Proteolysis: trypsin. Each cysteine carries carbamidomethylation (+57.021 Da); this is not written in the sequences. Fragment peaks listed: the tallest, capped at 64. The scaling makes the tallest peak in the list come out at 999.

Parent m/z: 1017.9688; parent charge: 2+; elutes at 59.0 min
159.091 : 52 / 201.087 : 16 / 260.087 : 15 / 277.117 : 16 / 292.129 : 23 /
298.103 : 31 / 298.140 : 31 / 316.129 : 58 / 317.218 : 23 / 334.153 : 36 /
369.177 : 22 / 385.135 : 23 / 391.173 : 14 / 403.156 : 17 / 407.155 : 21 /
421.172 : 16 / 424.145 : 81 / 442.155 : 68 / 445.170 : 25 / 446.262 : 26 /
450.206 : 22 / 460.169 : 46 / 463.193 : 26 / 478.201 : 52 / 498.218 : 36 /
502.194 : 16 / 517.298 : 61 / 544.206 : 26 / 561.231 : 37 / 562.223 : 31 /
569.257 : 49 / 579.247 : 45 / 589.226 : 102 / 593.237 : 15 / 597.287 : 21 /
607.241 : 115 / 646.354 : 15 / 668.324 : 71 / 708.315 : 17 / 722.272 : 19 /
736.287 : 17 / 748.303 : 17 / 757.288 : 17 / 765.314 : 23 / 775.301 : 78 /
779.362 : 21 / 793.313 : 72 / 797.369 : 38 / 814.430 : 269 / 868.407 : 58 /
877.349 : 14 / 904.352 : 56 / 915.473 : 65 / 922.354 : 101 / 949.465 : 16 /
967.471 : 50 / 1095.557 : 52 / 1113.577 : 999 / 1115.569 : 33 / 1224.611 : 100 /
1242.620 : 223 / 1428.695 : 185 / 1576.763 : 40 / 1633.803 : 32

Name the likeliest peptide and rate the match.
EADSGFWEPTTPAEAEAVK (prob. 99%)

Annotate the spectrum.
159.09 is Imm-W; 201.09 is b2; 260.09 is internal DSG; 292.13 is internal SGF; 298.10 is b3-H2O; 298.14 is internal PAE; 316.13 is internal WE; 317.22 is y3; 334.15 is internal FW; 369.18 is internal PAEA; 385.14 is b4-H2O; 391.17 is internal GFW; 407.16 is internal DSGF; 442.16 is b5-H2O; 446.26 is y4; 460.17 is b5; 498.22 is internal PAEAE; 517.30 is y5; 569.26 is internal PAEAEA; 589.23 is b6-H2O; 597.29 is internal PTTPAE; 607.24 is b6; 765.31 is a7; 775.30 is b7-H2O; 793.31 is b7; 814.43 is y8; 904.35 is b8-H2O; 915.47 is y9; 922.35 is b8; 1095.56 is y11-H2O; 1113.58 is y11; 1224.61 is y12-H2O; 1242.62 is y12; 1428.70 is y13

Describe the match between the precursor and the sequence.
Theory gives m/z 1017.9682; the error is then +0.6 ppm.